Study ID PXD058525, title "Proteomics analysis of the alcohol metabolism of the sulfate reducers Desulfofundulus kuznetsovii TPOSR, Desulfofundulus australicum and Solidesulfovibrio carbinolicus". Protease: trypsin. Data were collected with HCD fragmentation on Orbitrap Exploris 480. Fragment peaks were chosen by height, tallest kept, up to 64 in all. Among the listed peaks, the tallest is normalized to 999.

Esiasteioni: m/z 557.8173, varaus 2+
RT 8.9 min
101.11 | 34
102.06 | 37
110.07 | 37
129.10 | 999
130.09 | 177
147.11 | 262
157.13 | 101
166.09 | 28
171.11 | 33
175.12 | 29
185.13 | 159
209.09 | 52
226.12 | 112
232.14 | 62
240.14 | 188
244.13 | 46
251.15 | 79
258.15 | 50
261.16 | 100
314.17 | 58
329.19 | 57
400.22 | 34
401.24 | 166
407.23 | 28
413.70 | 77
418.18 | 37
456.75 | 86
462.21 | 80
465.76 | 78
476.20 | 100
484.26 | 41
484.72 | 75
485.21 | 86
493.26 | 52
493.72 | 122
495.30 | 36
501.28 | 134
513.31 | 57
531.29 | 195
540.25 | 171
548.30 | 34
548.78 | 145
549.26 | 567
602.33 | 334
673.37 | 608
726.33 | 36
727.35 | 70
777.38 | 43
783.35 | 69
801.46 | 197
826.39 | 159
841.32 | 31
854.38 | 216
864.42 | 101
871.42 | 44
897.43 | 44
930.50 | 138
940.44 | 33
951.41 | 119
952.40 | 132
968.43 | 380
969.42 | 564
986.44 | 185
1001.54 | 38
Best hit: LAEKAAGLEGR, firm
Molecular formula: C47H83N15O16
Monoisotopic mass: 1113.6142 Da
Precursor mass error: +5.2 ppm
Bonds covered: 8 of 10
Source protein: Cell wall biosynthesis glycosyltransferase (C3Y92_18885, A0A4P6HPG5)
Order not fixed by the main ion series: G7-E9
Annotation:
673.37 → y7
602.33 → y6
801.46 → y8
531.29 → y5
401.24 → y8²⁺
185.13 → b2
930.50 → y9
501.28 → y10²⁺
157.13 → a2
456.75 → y9-H2O²⁺
465.76 → y9²⁺
232.14 → y2
314.17 → b3
329.19 → int. AEK
513.31 → b5
1001.54 → y10
102.06 → Imm-E
495.30 → b5-H2O
101.11 → Imm-K
400.22 → int. AEKA
175.12 → y1